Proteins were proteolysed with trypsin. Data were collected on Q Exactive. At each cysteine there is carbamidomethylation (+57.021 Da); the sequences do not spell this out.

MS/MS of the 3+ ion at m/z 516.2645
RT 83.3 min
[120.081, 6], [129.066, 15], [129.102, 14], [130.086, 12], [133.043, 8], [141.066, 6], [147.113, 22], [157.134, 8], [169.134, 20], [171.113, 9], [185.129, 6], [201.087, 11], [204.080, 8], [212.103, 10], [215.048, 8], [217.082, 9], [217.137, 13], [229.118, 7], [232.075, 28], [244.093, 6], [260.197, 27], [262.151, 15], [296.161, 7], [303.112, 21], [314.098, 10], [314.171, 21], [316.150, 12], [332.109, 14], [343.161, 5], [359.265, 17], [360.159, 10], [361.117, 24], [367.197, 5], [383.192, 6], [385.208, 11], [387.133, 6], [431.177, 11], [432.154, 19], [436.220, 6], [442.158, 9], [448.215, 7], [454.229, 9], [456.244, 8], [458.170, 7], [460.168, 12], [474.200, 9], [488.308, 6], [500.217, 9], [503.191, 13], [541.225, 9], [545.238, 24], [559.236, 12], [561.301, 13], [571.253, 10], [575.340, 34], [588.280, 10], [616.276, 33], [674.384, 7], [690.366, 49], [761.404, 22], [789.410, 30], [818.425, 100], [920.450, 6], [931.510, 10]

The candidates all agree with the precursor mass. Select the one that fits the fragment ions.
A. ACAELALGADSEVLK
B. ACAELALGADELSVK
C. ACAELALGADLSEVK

Candidate A: ACAELALGADSEVLK. The counts of b and y ions that match are 14 for A, 11 for B and 11 for C.

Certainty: near certain, 99%
Interpreted peaks:
129.066  int(GA)
129.102  y_1-H2O
130.086  y_1-NH3
133.043  imm C(cam)
147.113  y_1
157.134  int(LA-CO)
171.113  int(LG)
185.129  int(LA)
201.087  int(AE)
204.080  a_2
217.082  int(SE)
229.118  int(EV)
232.075  b_2
244.093  int(GAD)
260.197  y_2
296.161  int(AEL-H2O)
303.112  b_3
314.098  int(DSE-H2O)
314.171  int(AEL)
316.150  int(SEV)
332.109  int(DSE)
359.265  y_3
361.117  int(CAE)
385.208  int(AELA)
431.177  int(DSEV)
432.154  b_4
474.200  int(CAEL)
488.308  y_4
545.238  b_5
575.340  y_5
588.280  a_6
616.276  b_6
690.366  y_6
761.404  y_7
818.425  y_8
931.510  y_9